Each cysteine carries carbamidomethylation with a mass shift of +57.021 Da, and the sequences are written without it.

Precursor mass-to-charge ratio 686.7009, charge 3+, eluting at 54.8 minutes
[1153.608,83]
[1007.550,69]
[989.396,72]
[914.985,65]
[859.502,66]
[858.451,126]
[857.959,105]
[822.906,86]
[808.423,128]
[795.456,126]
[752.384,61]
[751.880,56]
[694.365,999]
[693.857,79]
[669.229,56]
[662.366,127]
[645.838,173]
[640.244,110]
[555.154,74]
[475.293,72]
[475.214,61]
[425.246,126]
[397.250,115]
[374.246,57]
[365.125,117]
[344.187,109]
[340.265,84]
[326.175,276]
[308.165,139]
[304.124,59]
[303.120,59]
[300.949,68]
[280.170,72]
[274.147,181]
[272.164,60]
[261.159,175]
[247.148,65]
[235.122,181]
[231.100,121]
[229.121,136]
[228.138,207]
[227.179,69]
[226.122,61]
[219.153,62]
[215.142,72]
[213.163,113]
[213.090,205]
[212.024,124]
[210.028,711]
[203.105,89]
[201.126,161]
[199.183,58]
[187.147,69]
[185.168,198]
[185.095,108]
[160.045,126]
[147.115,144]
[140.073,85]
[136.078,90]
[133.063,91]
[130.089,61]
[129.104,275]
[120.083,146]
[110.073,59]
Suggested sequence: ETLVLDPHFM[Oxidation]EAALTLNK 0.99
Mods: oxidation on M10
Molecular formula: C92H148N22O29S
Precursor error: +14.8 ppm
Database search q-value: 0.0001
Neutral mass: 2057.081 Da
Residues the ladder does not order: E1-T2, F9-M10, E11-L14
What each peak is:
110.073	immonium H
120.083	immonium F
129.104	y1-H2O
130.089	y1-NH3
147.115	y1
203.105	a2
213.090	b2-H2O
231.100	b2
261.159	y2
326.175	b3-H2O
344.187	b3
374.246	y3
425.246	b4-H2O
475.293	y4
645.838	y11²⁺
662.366	y12-CH4SO²⁺
694.365	y12²⁺
751.880	y13²⁺
752.384	y13²⁺ 13C
808.423	y14²⁺
857.959	y15²⁺
859.502	y8
1153.608	y10

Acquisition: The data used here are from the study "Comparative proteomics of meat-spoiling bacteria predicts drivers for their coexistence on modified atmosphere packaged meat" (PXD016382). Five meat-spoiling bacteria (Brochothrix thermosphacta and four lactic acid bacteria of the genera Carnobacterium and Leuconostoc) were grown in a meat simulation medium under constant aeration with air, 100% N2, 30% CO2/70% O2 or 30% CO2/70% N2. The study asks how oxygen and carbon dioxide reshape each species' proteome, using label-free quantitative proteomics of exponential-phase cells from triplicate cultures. Conditions of this sample: material: bacterial cells; medium: meat simulation medium; time: exponential growth phase. The proteins had been digested by trypsin. Acquisition details: instrument Q Exactive HF-X, fragmentation HCD.